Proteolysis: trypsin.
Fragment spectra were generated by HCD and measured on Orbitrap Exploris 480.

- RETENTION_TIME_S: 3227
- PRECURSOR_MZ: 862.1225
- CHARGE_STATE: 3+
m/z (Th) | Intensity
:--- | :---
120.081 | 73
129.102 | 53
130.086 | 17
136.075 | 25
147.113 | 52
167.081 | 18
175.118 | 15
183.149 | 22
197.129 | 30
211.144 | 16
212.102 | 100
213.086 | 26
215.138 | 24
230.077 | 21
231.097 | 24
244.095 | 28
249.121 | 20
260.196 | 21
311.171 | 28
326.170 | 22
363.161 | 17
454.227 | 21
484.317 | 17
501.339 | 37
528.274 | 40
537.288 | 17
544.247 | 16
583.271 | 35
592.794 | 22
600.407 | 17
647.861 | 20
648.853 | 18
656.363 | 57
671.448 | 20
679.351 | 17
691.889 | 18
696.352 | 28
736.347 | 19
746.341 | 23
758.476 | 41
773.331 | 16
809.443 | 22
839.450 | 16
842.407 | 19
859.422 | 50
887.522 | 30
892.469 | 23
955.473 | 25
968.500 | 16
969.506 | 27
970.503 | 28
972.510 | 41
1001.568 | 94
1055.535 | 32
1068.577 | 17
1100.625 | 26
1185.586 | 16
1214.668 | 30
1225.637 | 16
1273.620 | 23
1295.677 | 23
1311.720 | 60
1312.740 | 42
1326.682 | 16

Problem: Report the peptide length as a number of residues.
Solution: Residues: 23.

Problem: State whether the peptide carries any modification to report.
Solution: No, none.

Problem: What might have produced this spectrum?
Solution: YPLNEELLTEAPNVNESAVQLIK (confidence 99%)

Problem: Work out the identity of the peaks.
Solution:
212.102 → int(PN)
1001.568 → y9
1311.720 → y12
656.363 → y12++
129.102 → y1-H2O
147.113 → y1
859.422 → b7
972.510 → b8
758.476 → y7
501.339 → y4
583.271 → int(PLNEE)
1055.535 → b9-H2O
197.129 → int(LT-H2O)
1214.668 → y11
887.522 → y8
696.352 → int(PLNEEL)
311.171 → int(PNV)
1100.625 → y10
213.086 → int(TE-H2O)
136.075 → imm. Y
955.473 → b8-NH3
215.138 → int(LT)
231.097 → int(TE)
746.341 → b6
1273.620 → b11
183.149 → int(PL-CO)
454.227 → int(PLNE)
260.196 → y2
671.448 → y6
647.861 → y12-NH3++
842.407 → b7-NH3
691.889 → y13++
130.086 → y1-NH3
484.317 → y4-NH3
600.407 → y5
1185.586 → b10-NH3
211.144 → int(PL)

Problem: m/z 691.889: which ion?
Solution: For m/z 691.889, the assignment is y13++: the last 13 residues (APNVNESAVQLIK), charge 2+.